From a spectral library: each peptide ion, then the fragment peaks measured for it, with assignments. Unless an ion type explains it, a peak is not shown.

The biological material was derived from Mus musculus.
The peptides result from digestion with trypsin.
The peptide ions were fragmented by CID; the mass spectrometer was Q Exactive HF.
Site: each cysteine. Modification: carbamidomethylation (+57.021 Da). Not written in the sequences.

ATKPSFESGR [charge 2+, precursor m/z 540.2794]
230.151=2 [int TK]
283.173=2 [b3-H2O]
319.178=2 [y3]
531.276=4 [p-H2O 2+]
595.285=6 [y5]
682.316=16 [y6]
761.377=3 [b7]
762.338=6 [y7-NH3]
779.368=100 [y7]
830.414=2 [b8-H2O]
907.466=14 [y8]
Match confidence: 99%

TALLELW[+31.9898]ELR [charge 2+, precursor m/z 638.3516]
268.169=3 [b3-H2O]
270.190=2 [y2-H2O]
286.175=12 [b3]
371.263=4 [a4]
399.235=2 [y3-H2O]
399.261=3 [b4]
417.244=12 [y3]
495.769=2 [y7 2+]
528.294=5 [b5]
552.306=8 [y8 2+]
574.283=3 [int LELW[+31.9898]]
617.297=3 [y4-H2O]
618.288=19 [y4-NH3]
629.846=7 [p-NH3 2+]
635.314=30 [y4]
748.399=58 [y5]
859.430=14 [y6-H2O]
877.444=91 [y6]
990.526=100 [y7]
1103.608=28 [y8]
Match confidence: 90%